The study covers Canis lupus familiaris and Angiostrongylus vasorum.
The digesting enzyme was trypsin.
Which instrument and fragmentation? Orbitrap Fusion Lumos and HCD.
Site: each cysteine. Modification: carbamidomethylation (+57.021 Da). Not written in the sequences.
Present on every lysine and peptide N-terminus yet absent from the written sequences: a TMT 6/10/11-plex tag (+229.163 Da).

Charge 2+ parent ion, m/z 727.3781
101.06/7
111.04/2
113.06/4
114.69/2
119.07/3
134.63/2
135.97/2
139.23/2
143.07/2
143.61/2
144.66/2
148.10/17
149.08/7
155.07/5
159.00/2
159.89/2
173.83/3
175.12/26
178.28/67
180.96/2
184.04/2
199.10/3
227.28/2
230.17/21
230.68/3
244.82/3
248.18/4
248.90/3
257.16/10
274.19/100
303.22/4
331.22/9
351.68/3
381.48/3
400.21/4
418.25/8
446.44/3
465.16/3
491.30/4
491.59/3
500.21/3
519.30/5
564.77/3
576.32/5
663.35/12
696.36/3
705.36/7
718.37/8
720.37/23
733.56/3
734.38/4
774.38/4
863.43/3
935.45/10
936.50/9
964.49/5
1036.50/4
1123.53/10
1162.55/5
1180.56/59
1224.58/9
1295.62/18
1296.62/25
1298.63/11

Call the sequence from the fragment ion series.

Charge 2+ and m/z 727.3781 put the neutral mass of the precursor at 1452.742 Da.

Series: y; read from: C-terminus; start: water plus a proton (19.018):
y1 175.12: +156.10 = R
y2 274.19: +99.07 = V
y 734.38: +460.19 = an open gap
y 935.45: +201.07 = possibly N + S
y 1036.50: +101.05 = T
y 1123.53: +87.03 = S
Remaining mass between the last y ion and MH+: 330.22 = T with the terminal +229.16

b ions read from the N-terminal end; the starting point is a proton (1.007):
b1 331.22: +330.21 = T with the terminal +229.16
b2 418.25: +87.03 = S
b3 519.30: +101.05 = T
b4 576.32: +57.02 = G
b5 663.35: +87.03 = S
b6 720.37: +57.02 = G
b8 964.49: +244.12 = possibly F + P, or L/I + M
b10 1180.56: +216.07 = possibly D + T, or E + S
From the last b ion up to MH+ less water: 255.18 = possibly R + V

From these steps alone: TSTGSG(244.12 Da)(216.07 Da)VR.

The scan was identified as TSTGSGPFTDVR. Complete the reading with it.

PF weighs 244.121, for the gap of 244.12.
TD weighs 216.075, for the gap of 216.07.
The peptide's calculated mass is 1452.741 Da.

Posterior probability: 0.99
Assignments: y1+ = 175.12, y2+ = 274.19, y6+ = 734.38, y9+ = 935.45, y10+ = 1036.50, y11+ = 1123.53, b1+ = 331.22, b2+ = 418.25, b3+ = 519.30, b4+ = 576.32, b5+ = 663.35, b6+ = 720.37, b8+ = 964.49, b10+ = 1180.56, y2-NH3+ = 257.16, y7-NH3+ = 774.38, b10-H2O+ = 1162.55, a1+ = 303.22, a3+ = 491.30, a8+ = 936.50, precursor-H2O++ = 718.37, whole tag = 230.17